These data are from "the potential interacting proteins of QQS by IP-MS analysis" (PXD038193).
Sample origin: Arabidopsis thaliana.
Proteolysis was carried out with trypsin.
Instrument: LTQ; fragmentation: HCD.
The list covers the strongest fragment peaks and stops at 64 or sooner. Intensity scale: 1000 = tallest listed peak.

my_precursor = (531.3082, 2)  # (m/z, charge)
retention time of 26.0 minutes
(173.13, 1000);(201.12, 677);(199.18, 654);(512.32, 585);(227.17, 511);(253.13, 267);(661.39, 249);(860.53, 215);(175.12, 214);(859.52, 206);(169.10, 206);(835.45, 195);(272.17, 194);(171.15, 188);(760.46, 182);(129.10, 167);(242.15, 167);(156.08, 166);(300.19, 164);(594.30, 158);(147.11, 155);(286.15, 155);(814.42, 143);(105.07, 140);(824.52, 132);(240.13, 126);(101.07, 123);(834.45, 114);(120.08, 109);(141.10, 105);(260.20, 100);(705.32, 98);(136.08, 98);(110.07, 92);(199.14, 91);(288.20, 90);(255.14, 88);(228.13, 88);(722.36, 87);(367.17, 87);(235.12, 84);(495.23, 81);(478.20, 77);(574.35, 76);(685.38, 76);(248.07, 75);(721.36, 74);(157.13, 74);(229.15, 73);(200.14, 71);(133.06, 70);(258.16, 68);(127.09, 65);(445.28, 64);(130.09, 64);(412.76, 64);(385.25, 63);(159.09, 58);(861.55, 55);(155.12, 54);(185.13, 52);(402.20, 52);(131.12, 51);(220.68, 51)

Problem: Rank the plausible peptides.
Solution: ILLQVQNPH [0.99]

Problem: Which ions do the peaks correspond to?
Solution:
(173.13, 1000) unknown;(201.12, 677) unknown;(199.18, 654) a2;(512.32, 585) unknown;(227.17, 511) b2;(253.13, 267) y2;(661.39, 249) unknown;(860.53, 215) unknown;(175.12, 214) unknown;(859.52, 206) unknown;(169.10, 206) unknown;(835.45, 195) y7;(272.17, 194) unknown;(171.15, 188) unknown;(760.46, 182) unknown;(129.10, 167) unknown;(242.15, 167) unknown;(156.08, 166) y1;(300.19, 164) unknown;(594.30, 158) y5;(147.11, 155) unknown;(286.15, 155) unknown;(814.42, 143) unknown;(105.07, 140) unknown;(824.52, 132) unknown;(240.13, 126) unknown;(101.07, 123) imm(Q);(834.45, 114) unknown;(120.08, 109) unknown;(141.10, 105) unknown;(260.20, 100) unknown;(705.32, 98) y6-NH3;(136.08, 98) unknown;(110.07, 92) imm(H);(199.14, 91) unknown;(288.20, 90) unknown;(255.14, 88) unknown;(228.13, 88) unknown;(722.36, 87) y6;(367.17, 87) y3;(235.12, 84) y2-H2O;(495.23, 81) y4;(478.20, 77) y4-NH3;(574.35, 76) unknown;(685.38, 76) unknown;(248.07, 75) unknown;(721.36, 74) unknown;(157.13, 74) unknown;(229.15, 73) unknown;(200.14, 71) unknown;(133.06, 70) unknown;(258.16, 68) unknown;(127.09, 65) unknown;(445.28, 64) unknown;(130.09, 64) unknown;(412.76, 64) unknown;(385.25, 63) unknown;(159.09, 58) unknown;(861.55, 55) unknown;(155.12, 54) unknown;(185.13, 52) unknown;(402.20, 52) unknown;(131.12, 51) unknown;(220.68, 51) unknown

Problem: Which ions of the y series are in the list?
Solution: y1, y2, y3, y4, y5, y6 and y7.

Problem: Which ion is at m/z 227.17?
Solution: The peak at m/z 227.17 belongs to b2, i.e. the first 2 residues (IL), charge 1+.

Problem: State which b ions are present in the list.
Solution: b2.